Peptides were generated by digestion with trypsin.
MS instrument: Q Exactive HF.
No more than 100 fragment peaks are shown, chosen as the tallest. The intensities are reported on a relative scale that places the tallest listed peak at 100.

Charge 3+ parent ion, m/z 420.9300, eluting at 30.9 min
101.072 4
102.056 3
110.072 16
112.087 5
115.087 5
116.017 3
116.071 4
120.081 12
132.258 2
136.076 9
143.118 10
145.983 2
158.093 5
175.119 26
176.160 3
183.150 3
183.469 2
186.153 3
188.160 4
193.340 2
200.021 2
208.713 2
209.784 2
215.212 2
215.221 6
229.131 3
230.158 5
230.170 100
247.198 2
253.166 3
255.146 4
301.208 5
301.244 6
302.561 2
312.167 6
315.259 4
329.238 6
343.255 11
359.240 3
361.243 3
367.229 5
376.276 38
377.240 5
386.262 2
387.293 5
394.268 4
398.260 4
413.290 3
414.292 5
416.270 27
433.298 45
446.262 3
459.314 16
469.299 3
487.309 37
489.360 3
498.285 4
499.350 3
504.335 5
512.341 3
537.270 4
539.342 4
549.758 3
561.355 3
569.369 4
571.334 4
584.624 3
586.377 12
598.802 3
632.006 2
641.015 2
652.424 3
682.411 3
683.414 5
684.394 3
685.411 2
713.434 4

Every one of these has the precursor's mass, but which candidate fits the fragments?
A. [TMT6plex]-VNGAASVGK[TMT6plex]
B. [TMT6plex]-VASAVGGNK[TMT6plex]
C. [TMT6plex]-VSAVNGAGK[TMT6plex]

Result: C, [TMT6plex]-VSAVNGAGK[TMT6plex].

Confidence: firm, 99%
Peak labels:
| m/z | ion |
|---|---|
| 230.17 | tag ion |
| 301.24 | a1 |
| 329.24 | b1 |
| 376.28 | y1 |
| 398.26 | b2-H2O |
| 416.27 | b2 |
| 433.30 | y2 |
| 459.31 | a3 |
| 469.30 | b3-H2O |
| 487.31 | b3 |
| 504.34 | y3 |
| 561.36 | y4 |
| 586.38 | b4 |
| 682.41 | b5-H2O |